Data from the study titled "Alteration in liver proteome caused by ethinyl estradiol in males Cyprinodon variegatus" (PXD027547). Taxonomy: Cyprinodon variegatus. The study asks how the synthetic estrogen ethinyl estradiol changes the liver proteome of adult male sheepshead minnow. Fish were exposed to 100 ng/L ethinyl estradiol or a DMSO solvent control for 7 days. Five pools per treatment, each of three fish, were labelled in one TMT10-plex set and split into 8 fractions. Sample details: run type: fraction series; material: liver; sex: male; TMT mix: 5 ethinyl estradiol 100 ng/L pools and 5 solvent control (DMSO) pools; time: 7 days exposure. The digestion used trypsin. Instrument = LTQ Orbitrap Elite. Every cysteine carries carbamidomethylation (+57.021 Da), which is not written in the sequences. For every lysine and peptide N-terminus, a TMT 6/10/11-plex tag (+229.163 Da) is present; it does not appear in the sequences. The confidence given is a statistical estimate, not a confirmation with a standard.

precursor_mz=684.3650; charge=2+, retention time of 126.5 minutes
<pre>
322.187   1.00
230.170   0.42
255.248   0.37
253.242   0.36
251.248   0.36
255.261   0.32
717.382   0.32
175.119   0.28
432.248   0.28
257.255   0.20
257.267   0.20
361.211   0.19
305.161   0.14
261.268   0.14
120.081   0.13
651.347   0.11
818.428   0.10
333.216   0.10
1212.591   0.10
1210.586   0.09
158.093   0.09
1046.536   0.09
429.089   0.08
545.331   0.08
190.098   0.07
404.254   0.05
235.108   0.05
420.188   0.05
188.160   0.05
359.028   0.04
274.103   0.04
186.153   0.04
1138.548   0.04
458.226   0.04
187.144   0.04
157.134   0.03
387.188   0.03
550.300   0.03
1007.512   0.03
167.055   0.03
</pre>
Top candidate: MAIGDTIDFR
Est. probability: 99%
Modifications: only the fixed ones; Monoisotopic mass: 1366.7118 Da; Matched intensity: 58%; Protein match: NADH-cytochrome b5 reductase (A0A3Q2EK63); Organism: Cyprinodon variegatus
Peaks accounted for:
<pre>
322.187   1.00 <y2>
230.170   0.42 <intact tag>
255.248   0.37 <none>
253.242   0.36 <none>
251.248   0.36 <none>
255.261   0.32 <none>
717.382   0.32 <b5>
175.119   0.28 <y1>
432.248   0.28 <b2>
257.255   0.20 <none>
257.267   0.20 <none>
361.211   0.19 <b1>
305.161   0.14 <y2-NH3>
261.268   0.14 <none>
120.081   0.13 <imm F>
651.347   0.11 <y5>
818.428   0.10 <b6>
333.216   0.10 <a1>
1212.591   0.10 <none>
1210.586   0.09 <none>
158.093   0.09 <y1-NH3>
1046.536   0.09 <b8>
429.089   0.08 <none>
545.331   0.08 <b3>
190.098   0.07 <none>
404.254   0.05 <a2>
235.108   0.05 <none>
420.188   0.05 <y3-NH3>
188.160   0.05 <none>
359.028   0.04 <none>
274.103   0.04 <int. GDT>
186.153   0.04 <none>
1138.548   0.04 <none>
458.226   0.04 <none>
187.144   0.04 <none>
157.134   0.03 <none>
387.188   0.03 <int. IGDT>
550.300   0.03 <y4>
1007.512   0.03 <y9>
167.055   0.03 <none>
</pre>